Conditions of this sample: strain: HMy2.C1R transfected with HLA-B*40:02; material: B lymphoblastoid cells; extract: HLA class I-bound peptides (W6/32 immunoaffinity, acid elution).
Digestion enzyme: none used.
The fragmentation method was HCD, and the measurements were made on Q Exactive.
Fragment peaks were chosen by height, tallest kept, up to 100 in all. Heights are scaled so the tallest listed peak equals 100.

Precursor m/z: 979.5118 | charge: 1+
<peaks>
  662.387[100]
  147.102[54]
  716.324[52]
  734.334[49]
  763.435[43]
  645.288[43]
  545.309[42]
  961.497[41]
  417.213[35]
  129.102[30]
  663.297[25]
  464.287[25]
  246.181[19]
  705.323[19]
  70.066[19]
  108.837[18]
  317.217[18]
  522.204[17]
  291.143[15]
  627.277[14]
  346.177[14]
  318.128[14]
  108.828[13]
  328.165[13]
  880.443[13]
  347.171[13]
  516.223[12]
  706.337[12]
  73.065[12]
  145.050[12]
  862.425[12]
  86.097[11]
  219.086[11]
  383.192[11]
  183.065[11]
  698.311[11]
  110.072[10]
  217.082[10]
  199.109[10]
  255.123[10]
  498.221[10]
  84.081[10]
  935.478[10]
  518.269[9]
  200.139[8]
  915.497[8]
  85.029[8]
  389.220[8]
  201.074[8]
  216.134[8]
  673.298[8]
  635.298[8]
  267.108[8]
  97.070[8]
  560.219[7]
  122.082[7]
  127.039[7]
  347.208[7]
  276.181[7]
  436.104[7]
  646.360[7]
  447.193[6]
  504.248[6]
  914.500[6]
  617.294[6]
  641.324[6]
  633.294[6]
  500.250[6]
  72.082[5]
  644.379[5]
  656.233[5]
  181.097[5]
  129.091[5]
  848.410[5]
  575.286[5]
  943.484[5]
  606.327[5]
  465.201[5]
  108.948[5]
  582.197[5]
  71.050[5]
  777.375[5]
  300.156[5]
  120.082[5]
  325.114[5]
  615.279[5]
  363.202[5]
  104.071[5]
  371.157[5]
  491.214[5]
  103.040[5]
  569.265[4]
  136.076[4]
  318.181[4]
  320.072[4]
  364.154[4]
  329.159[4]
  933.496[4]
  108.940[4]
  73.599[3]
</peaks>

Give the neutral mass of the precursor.
First m/z − 1.00728, then × 1: 978.505 Da.

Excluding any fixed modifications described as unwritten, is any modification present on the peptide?
None.

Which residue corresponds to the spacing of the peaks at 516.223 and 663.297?
The residue mass of phenylalanine (F) is 147.068, which matches the gap of 147.074.

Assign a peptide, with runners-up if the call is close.
SETPTFAKV
Estimated probability: 0.99
Could also be: nothing close

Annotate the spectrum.
y_2 246.181, y_3 317.217, y_4 464.287, y_6 662.387, y_7 763.435, b_2 217.082, b_3 318.128, b_5 516.223, b_6 663.297, b_7 734.334, b_8 862.425, y_6-H2O 644.379, b_5-H2O 498.221, b_6-H2O 645.288, b_7-H2O 716.324, a_6 635.298, a_7 706.337, precursor-H2O 961.497, TPT internal 300.156, PTF-H2O internal 328.165, PTF internal 346.177, FAK internal 347.208, PTFA internal 417.213, PTFAK internal 545.309, imm. P 70.066, imm. V 72.082, imm. K-NH3 84.081, imm. F 120.082

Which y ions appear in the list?
y2, y3, y4, y6 and y7.

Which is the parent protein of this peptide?
DNA replication factor Cdt1 (CDT1, Q9H211), residues 211 to 219.

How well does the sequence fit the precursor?
theoretical_mz=979.5095; error=+2.4 ppm.